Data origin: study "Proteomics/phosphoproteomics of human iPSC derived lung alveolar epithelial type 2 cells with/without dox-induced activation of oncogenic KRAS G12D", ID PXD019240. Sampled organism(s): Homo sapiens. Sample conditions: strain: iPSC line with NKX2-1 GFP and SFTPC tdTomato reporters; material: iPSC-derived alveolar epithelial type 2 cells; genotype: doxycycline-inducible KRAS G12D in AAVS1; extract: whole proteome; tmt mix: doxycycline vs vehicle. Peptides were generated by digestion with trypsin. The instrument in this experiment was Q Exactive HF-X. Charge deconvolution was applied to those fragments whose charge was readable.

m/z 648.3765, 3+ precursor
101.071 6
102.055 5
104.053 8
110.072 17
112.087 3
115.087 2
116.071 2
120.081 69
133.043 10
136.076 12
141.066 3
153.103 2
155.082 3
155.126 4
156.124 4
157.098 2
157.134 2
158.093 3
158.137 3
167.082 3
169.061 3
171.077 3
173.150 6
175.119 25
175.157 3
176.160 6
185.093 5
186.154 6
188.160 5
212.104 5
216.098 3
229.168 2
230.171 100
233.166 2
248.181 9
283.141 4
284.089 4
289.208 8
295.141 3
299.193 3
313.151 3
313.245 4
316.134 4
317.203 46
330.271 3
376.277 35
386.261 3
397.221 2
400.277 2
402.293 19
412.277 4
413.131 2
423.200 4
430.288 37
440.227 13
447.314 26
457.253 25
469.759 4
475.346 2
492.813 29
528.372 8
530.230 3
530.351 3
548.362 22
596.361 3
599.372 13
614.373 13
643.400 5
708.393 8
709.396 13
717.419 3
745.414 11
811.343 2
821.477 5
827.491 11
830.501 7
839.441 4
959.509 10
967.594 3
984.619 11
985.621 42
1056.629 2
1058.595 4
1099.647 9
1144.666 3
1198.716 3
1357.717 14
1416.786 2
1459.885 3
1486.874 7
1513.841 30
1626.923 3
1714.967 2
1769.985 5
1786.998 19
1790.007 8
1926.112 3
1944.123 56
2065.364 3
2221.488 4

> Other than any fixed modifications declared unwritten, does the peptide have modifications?
Yes, the peptide is modified: a TMT 6/10/11-plex tag on the N-terminus and a TMT 6/10/11-plex tag on K10.

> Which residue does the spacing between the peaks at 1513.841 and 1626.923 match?
A gap of 113.082 fits leucine or isoleucine (L/I), residue mass 113.084.

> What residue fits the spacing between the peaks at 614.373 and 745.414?
Delta = 131.041; match: methionine (M) (residue mass 131.040).

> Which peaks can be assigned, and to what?
ion	m/z
immonium Q	101.07
immonium M	104.05
immonium R-NH3	112.09
y1-NH3	158.09
y1	175.12
intact tag	230.17
int(PGQ)	283.14
a1	289.21
int(PSM)	316.13
b1	317.20
a2	402.29
b2-H2O	412.28
b2	430.29
y4-NH3	440.23
y4	457.25
y7++	492.81
int(GLK(+229.16))	528.37
int(PSMVD)	530.23
b4-H2O	596.36
b4	614.37
int(DGLK(+229.16))	643.40
a5	717.42
b5	745.41
b7	959.51
y7-NH3	967.59
y7	984.62
y8	1099.65
y9	1198.72
y11	1416.79
b10	1486.87
y12	1513.84
y13	1626.92

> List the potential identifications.
(+229.16)-SIPSMVDGLK(+229.16)PGQR
Reliability: 99%
Alternatives: n/a

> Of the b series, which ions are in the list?
b1, b2, b4, b5, b7 and b10.

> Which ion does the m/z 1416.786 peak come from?
m/z 1416.786, ion y11, the last 11 residues (SMVDGLKPGQR), charge 1+.

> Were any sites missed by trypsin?
No missed sites.